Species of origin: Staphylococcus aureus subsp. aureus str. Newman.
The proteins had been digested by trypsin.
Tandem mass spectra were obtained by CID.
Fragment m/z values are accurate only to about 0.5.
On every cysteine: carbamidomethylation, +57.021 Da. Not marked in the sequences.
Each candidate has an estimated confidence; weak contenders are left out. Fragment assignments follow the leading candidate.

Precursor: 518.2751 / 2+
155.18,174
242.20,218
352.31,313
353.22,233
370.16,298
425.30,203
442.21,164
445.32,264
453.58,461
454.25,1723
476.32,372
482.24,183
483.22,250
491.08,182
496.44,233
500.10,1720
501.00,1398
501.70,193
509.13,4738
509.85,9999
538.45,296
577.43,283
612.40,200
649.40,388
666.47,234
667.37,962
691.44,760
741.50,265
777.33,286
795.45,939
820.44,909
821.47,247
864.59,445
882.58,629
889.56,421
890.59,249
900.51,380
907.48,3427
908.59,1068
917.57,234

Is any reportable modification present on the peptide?
None to report.

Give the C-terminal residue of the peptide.
Arginine, written R.

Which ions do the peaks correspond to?
442.21 b4-NH3 | 454.25 y8++ | 476.32 y4 | 509.13 prec-H2O++ | 577.43 y5 | 691.44 y6 | 820.44 y7 | 821.47 y7 isotope | 889.56 y8-H2O | 890.59 y8-H2O isotope | 907.48 y8 | 908.59 y8 isotope

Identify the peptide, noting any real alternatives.
KSENTSITR - firm, 99%